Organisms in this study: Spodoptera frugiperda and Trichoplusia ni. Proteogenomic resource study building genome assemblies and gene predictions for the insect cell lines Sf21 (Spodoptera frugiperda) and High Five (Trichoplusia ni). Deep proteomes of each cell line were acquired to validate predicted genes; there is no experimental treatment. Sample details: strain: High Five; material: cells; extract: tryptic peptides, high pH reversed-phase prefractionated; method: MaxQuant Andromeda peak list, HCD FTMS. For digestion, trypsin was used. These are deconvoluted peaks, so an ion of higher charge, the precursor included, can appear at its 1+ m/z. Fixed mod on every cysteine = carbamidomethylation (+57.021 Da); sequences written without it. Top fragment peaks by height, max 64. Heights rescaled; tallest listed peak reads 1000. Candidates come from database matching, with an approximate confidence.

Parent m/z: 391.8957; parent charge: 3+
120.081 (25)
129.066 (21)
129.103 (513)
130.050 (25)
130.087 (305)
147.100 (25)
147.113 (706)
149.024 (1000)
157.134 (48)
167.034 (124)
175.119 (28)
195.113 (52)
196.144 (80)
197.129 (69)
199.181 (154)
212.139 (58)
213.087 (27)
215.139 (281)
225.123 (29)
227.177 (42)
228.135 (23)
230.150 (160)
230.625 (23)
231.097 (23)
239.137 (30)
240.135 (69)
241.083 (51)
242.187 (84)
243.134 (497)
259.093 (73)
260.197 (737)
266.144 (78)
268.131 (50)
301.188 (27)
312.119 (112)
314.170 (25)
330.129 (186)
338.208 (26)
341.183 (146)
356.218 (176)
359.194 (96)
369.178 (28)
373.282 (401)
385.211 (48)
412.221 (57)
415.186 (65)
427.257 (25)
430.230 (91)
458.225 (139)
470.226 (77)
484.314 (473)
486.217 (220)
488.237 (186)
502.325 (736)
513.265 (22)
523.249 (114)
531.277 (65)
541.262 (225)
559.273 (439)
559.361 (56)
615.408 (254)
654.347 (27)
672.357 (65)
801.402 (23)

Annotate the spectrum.
m/z 260.197: y2
m/z 502.325: y4
m/z 147.113: y1
m/z 129.103: y1-H2O
m/z 243.134: int. LE
m/z 484.314: y4-H2O
m/z 559.273: b5
m/z 373.282: y3
m/z 130.087: y1-NH3
m/z 215.139: int. LE-CO
m/z 615.408: y5
m/z 541.262: b5-H2O
m/z 330.129: int. EEA
m/z 488.237: b4
m/z 356.218: int. LEL
m/z 230.150: b2
m/z 199.181: int. LL-CO
m/z 341.183: b3-H2O
m/z 458.225: int. KEEA
m/z 312.119: int. EEA-H2O
m/z 359.194: b3
m/z 242.187: y2-H2O
m/z 470.226: b4-H2O
m/z 259.093: int. EE
m/z 531.277: a5
m/z 672.357: b6
m/z 212.139: b2-H2O
m/z 241.083: int. EE-H2O
m/z 227.177: int. LL
m/z 225.123: int. LE-H2O
m/z 654.347: b6-H2O
m/z 338.208: int. LEL-H2O
m/z 314.170: int. EAL
m/z 427.257: int. ALEL
m/z 801.402: b7
m/z 231.097: int. EE-CO

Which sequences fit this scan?
TKEEALELLK, 99%

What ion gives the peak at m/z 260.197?
m/z 260.197 is y2: the last 2 residues (LK), charge 1+.

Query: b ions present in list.
b2, b3, b4, b5, b6 and b7.

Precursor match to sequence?
The calculated m/z is 391.8957, so the error is 0.0 ppm.